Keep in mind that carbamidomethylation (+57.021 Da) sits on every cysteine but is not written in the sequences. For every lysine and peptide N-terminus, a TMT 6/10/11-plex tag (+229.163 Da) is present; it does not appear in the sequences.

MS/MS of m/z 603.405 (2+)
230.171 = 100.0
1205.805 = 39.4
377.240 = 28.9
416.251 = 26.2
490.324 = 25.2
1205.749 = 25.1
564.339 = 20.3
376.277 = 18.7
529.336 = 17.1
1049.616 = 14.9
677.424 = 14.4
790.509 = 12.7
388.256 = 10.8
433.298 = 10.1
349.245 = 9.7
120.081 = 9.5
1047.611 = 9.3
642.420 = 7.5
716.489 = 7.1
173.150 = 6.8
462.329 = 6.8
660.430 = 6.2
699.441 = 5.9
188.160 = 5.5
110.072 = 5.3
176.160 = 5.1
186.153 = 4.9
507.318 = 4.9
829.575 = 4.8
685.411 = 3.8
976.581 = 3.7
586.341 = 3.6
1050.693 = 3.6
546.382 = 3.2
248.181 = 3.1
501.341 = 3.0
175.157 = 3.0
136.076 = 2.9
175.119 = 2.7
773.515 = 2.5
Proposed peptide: FLIGLGK [fairly confident, 95%]
Modified residues: only the fixed ones | Intensity explained: 56% | Cleavages seen: 5 of 6 | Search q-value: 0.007 | Protein: Cap-specific mRNA (nucleoside-2'-O-)-methyltransferase 1 (CMTR1, Q8N1G2) | Taxon: Homo sapiens | Neutral mass: 1204.795 Da | Residues whose order the peaks leave open: I3-G4
Peak identities:
- 376.277: y1
- 433.298: y2
- 546.382: y3
- 716.489: y5
- 829.575: y6
- 377.240: b1
- 490.324: b2
- 660.430: b4
- 773.515: b5
- 642.420: b4-H2O
- 349.245: a1
- 462.329: a2
- 1205.805: precursor
- 120.081: F immonium
- 230.171: whole tag

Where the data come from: In terms of species, the sample is from Homo sapiens. Recorded for this sample: strain: iPSC line with NKX2-1 GFP and SFTPC tdTomato reporters; material: iPSC-derived alveolar epithelial type 2 cells; genotype: doxycycline-inducible KRAS G12D in AAVS1; extract: whole proteome; tmt mix: doxycycline vs vehicle. The proteins underwent trypsin digestion. Data were collected on Q Exactive HF-X. The peak lists were processed by MaxQuant, which moves fragments of known charge to their 1+ m/z.